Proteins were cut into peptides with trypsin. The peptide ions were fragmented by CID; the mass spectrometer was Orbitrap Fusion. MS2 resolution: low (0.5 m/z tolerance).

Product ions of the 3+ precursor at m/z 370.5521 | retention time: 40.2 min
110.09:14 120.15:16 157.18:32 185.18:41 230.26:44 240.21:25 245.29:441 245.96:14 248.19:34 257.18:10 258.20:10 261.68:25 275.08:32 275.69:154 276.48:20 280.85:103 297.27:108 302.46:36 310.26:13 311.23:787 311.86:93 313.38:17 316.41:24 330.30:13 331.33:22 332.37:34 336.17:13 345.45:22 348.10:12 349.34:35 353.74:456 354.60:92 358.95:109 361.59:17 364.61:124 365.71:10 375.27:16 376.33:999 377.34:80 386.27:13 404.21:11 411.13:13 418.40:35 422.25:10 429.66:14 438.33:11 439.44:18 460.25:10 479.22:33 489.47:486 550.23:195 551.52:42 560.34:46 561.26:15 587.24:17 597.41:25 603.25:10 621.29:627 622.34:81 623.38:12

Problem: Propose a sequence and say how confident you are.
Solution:
- HHFGAALK(tmt)	99%

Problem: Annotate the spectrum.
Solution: 240.21 [b_4²⁺] | 245.29 [y_2²⁺] | 275.08 [b_2] | 275.69 [b_5²⁺] | 280.85 [y_3²⁺] | 311.23 [b_6²⁺] | 316.41 [y_4²⁺] | 358.95 [b_7-H2O²⁺] | 364.61 [prec-H2O³⁺] | 376.33 [y_1] | 377.34 [y_1 13C] | 418.40 [y_6²⁺] | 479.22 [b_4] | 489.47 [y_2] | 550.23 [b_5] | 560.34 [y_3] | 561.26 [y_3 13C] | 621.29 [b_6] | 622.34 [b_6 13C]

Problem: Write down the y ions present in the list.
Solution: y1, y2, y3, y4 and y6.

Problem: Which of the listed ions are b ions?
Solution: b2, b4, b5 and b6.

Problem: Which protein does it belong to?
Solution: 40S ribosomal protein S23 (PAPYR_5331, A0ABQ8UK59), residues 543 to 550.

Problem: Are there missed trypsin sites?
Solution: Missed cleavages: none.